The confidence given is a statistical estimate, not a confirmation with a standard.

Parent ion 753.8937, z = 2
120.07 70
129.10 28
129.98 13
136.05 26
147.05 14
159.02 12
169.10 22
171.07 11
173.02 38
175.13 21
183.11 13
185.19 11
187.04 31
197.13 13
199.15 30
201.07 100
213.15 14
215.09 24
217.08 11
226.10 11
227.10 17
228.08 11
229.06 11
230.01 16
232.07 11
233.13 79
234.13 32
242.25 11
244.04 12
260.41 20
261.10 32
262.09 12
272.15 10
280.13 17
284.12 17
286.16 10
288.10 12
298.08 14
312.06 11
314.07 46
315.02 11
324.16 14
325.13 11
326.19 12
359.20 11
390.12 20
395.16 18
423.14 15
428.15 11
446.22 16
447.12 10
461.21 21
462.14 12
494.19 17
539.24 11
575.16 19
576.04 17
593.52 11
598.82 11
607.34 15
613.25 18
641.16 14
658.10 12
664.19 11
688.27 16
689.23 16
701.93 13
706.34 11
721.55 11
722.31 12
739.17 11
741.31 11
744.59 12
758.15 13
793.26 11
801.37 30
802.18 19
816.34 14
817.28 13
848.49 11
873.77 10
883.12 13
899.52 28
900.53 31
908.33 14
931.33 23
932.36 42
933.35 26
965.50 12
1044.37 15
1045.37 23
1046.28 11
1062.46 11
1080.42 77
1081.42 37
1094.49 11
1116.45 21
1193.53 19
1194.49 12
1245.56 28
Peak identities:
* 129.10 = y1-H2O
* 136.05 = Imm-Y
* 147.05 = y1
* 159.02 = Imm-W
* 173.02 = a2
* 183.11 = b2-H2O
* 201.07 = b2
* 286.16 = a3
* 314.07 = b3
* 423.14 = y3
* 494.19 = y4
* 607.34 = y5
* 722.31 = y6
* 900.53 = b8
* 908.33 = y7
* 965.50 = y8
* 1080.42 = y9
* 1081.42 = y9 M+1
* 1193.53 = y10
* 1194.49 = y10 M+1
Suggested sequence: AELLN[Deamidated]GWDLAYLK
Conf.: near certain, 99%
PTMs: deamidation on N5
Chemical formula: C71H107N15O21
Bonds covered: 10 of 12

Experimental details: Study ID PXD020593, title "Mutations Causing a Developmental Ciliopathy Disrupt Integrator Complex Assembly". The study covers Drosophila melanogaster and Homo sapiens. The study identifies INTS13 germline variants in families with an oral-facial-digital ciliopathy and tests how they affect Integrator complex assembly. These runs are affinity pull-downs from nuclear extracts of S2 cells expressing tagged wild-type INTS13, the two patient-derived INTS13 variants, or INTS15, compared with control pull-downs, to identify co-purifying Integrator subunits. Sample details: strain: S2. enzyme=trypsin. Instrument used: Orbitrap Fusion. MS2 resolution: low (0.5 m/z tolerance).